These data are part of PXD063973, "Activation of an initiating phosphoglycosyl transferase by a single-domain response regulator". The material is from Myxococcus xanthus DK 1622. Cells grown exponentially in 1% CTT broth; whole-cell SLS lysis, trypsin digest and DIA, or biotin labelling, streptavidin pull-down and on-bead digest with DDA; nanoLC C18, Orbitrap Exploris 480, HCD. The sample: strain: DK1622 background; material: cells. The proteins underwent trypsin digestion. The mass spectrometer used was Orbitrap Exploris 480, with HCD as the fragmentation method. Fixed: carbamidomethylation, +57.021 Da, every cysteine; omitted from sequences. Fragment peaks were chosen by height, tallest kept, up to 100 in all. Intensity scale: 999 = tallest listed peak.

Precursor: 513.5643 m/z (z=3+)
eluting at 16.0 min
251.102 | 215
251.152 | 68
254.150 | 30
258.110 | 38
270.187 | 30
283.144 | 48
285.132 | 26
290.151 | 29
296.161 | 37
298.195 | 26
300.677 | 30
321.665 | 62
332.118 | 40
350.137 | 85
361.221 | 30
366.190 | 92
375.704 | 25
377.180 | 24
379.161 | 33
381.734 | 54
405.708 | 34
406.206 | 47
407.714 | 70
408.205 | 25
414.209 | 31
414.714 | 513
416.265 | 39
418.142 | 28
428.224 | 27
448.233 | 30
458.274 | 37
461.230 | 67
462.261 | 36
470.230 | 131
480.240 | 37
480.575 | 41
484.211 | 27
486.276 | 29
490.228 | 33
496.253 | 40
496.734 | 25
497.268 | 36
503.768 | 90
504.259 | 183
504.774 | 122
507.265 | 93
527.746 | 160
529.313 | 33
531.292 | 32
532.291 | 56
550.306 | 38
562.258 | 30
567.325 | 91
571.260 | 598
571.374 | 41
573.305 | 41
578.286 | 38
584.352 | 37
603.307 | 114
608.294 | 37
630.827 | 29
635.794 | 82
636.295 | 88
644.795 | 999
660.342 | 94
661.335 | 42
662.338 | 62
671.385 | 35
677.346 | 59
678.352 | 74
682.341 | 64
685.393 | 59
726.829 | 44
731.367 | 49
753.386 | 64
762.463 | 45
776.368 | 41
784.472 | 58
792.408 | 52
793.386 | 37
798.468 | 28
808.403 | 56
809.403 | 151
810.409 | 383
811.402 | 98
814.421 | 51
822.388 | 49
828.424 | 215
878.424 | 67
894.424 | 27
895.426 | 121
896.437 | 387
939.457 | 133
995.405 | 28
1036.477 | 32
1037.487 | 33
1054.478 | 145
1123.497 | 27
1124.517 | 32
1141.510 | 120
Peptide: SYFSDEGADRYTK - secure, 99%
Elemental formula: C67H95N17O25
Calculated monoisotopic mass: 1537.6685 Da
Explained intensity: 43%
Backbone bonds with an ion: 7 of 12
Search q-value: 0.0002
Protein: Medium-chain fatty acid--CoA ligase (alkK, Q1CYM5)
Organism: Myxococcus xanthus
Cleavage: one end was not made by the enzyme
Order not fixed by the main ion series: S1-Y2, A8-D9, R10-K13
Annotation:
- b2, 251.10
- int. EGA, 258.11
- int. FSD, 350.14
- y7++, 405.71
- y8-H2O++, 461.23
- y8++, 470.23
- y9++, 527.75
- y10-H2O++, 562.26
- y4, 567.33
- y10++, 571.26
- y11-H2O++, 635.79
- y11-H2O++ isotope, 636.30
- y11++, 644.80
- y6, 753.39
- y7-H2O, 792.41
- y7-NH3, 793.39
- y7, 810.41
- y8, 939.46
- y9-H2O, 1036.48
- y9-H2O isotope, 1037.49
- y9, 1054.48
- y10-H2O, 1123.50
- y10, 1141.51